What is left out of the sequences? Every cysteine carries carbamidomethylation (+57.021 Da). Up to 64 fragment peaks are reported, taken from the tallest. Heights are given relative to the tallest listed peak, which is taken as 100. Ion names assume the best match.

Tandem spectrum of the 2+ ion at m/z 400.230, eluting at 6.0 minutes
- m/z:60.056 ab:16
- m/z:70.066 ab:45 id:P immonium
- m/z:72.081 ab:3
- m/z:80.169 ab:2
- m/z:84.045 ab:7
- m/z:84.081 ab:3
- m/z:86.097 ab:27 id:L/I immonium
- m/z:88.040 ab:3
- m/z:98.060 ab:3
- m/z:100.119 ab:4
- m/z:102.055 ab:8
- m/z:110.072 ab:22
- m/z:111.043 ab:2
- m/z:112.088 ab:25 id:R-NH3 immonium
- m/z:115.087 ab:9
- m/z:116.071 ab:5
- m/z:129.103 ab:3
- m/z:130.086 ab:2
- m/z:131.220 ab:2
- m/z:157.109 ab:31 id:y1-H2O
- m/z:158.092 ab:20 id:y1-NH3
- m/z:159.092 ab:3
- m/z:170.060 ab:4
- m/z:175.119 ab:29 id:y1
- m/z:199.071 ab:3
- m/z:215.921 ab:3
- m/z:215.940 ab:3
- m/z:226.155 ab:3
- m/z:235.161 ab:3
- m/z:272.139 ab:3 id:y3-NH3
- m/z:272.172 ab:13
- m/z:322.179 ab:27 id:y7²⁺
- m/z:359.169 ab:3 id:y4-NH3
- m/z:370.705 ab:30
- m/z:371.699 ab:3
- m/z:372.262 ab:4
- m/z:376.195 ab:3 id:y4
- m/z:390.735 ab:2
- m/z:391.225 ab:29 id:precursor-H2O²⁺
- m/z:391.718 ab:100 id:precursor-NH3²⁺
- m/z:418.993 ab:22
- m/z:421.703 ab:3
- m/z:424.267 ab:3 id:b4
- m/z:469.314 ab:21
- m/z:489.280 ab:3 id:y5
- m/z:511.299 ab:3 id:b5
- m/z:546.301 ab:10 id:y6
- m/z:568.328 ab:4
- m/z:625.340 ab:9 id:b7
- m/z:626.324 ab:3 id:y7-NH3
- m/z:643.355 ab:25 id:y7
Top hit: RPGISGGR - confident, 99%
Modified residues: none | Theoretical neutral mass: 798.4460 Da | Share of listed intensity explained: 65% | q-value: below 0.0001 | Organism: Frankia alni | Neutral mass: 798.445 Da | Residues whose order the peaks leave open: none

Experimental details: Species sampled: Frankia alni ACN14a. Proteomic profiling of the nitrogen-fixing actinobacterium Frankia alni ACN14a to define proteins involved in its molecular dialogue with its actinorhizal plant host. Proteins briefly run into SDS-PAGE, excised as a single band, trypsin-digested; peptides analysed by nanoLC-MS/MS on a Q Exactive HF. Proteolysis was carried out with trypsin.